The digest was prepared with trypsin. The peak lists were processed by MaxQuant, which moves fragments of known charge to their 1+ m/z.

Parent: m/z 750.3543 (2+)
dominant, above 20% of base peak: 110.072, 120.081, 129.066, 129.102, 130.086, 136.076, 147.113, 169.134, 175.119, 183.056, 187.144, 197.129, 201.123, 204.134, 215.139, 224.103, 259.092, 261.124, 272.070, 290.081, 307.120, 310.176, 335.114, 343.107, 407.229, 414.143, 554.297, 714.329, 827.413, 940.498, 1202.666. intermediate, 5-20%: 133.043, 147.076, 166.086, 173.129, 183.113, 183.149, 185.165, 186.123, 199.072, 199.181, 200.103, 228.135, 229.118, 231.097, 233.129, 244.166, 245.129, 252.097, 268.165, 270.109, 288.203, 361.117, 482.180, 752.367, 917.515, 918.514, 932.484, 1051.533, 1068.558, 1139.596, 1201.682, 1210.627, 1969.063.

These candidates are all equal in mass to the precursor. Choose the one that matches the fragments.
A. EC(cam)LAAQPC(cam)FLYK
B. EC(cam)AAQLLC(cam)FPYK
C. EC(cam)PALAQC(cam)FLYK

Select B (EC(cam)AAQLLC(cam)FPYK). Looking at matched b and y ions, we get 5 for A, 12 for B and 4 for C.

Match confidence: firm, 99%
Ion assignments:
147.113 → y(1)
310.176 → y(2)
407.229 → y(3)
554.297 → y(4)
714.329 → y(5)
827.413 → y(6)
940.498 → y(7)
1068.558 → y(8)
1139.596 → y(9)
1210.627 → y(10)
290.081 → b(2)
361.117 → b(3)
129.102 → y(1)-H2O
130.086 → y(1)-NH3
1051.533 → y(8)-NH3
272.070 → b(2)-H2O
343.107 → b(3)-H2O
414.143 → b(4)-H2O
200.103 → AQ internal
233.129 → PY-CO internal
245.129 → FP internal
261.124 → PY internal
120.081 → Imm-F
133.043 → Imm-C(cam)
136.076 → Imm-Y